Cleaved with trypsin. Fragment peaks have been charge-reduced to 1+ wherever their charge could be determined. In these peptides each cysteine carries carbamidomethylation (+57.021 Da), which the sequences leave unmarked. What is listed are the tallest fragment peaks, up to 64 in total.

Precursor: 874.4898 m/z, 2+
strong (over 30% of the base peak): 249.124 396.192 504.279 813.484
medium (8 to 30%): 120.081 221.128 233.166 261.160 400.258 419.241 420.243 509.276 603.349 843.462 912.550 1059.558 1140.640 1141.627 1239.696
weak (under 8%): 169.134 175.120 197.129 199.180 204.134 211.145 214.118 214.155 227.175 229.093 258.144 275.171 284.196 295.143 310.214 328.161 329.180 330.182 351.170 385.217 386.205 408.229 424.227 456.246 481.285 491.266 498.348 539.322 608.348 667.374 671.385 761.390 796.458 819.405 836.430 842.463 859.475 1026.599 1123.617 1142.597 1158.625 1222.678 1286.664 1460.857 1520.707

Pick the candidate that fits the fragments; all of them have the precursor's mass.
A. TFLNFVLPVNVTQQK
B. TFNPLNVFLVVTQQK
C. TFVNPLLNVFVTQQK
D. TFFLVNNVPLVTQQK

TFFLVNNVPLVTQQK, candidate D.

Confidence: 99%
Explained peaks:
mz,ion
275.171,y2
504.279,y4
603.349,y5
813.484,y7
912.550,y8
1026.599,y9
1140.640,y10
1239.696,y11
249.124,b2
396.192,b3
509.276,b4
608.348,b5
836.430,b7
258.144,y2-NH3
385.217,y3-H2O
386.205,y3-NH3
796.458,y7-NH3
1123.617,y10-NH3
1222.678,y11-NH3
491.266,b4-H2O
819.405,b7-NH3
221.128,a2
481.285,a4
169.134,int. VP-CO
197.129,int. VP
211.145,int. PL
214.118,int. VN
229.093,int. NN
233.166,int. FL-CO
261.160,int. FL
295.143,int. FF
310.214,int. VPL
328.161,int. VNN
329.180,int. VTQ
408.229,int. FFL
539.322,int. PLVTQ
667.374,int. PLVTQQ
120.081,Imm-F